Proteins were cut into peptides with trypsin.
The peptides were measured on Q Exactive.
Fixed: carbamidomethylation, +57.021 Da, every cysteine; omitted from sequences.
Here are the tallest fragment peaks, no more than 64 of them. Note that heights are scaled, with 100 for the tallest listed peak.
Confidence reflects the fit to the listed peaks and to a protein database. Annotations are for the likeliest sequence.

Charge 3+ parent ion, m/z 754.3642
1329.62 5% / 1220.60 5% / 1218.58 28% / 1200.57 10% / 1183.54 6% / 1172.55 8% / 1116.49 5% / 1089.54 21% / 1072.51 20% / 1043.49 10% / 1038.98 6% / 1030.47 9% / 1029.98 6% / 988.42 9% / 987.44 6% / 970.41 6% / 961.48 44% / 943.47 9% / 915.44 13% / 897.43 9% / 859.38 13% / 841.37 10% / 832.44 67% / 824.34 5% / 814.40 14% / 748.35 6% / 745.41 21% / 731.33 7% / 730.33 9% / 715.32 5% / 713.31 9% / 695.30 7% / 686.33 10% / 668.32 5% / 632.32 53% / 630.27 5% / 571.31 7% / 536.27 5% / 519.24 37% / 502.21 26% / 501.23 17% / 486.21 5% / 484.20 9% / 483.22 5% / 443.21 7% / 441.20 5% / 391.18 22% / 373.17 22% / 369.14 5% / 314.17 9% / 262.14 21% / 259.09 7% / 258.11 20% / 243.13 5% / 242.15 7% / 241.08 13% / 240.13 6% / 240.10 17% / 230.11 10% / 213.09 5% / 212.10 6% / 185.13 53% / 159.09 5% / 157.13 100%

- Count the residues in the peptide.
  A total of 19 residues.

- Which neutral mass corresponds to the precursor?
  2260.071 Da, calculated as (m/z − 1.00728) × 3.

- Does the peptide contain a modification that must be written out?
  No modifications to list.

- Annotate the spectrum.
  262.14 = y2, 391.18 = y3, 519.24 = y4, 632.32 = y5, 745.41 = y6, 832.44 = y7, 961.48 = y8, 1089.54 = y9, 1218.58 = y10, 1038.98 = y17++, 185.13 = b2, 314.17 = b3, 571.31 = b5, 686.33 = b6, 814.40 = b7, 915.44 = b8, 1043.49 = b9, 1172.55 = b10, 715.32 = b12++, 373.17 = y3-H2O, 501.23 = y4-H2O, 502.21 = y4-NH3, 943.47 = y8-H2O, 1072.51 = y9-NH3, 536.27 = y9-H2O++, 1200.57 = y10-H2O, 1329.62 = y11-NH3, 1029.98 = y17-H2O++, 1030.47 = y17-NH3++, 668.32 = b6-H2O, 897.43 = b8-H2O, 157.13 = a2, 212.10 = QT-H2O internal, 230.11 = QT internal, 240.10 = QE-H2O internal, 241.08 = EE-H2O internal, 242.15 = LQ internal, 243.13 = LE internal, 258.11 = QE internal, 259.09 = EE internal

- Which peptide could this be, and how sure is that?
  ALEEKDQTQEQESLLQEDK
Estimated confidence: very strong, 99%
Alternative assignments: -

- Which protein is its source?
  Microtubule associated protein 1A (MAP1A, F6VXP6, Macaca mulatta), residues 1758 to 1776; number of other genes with the same peptide: 1.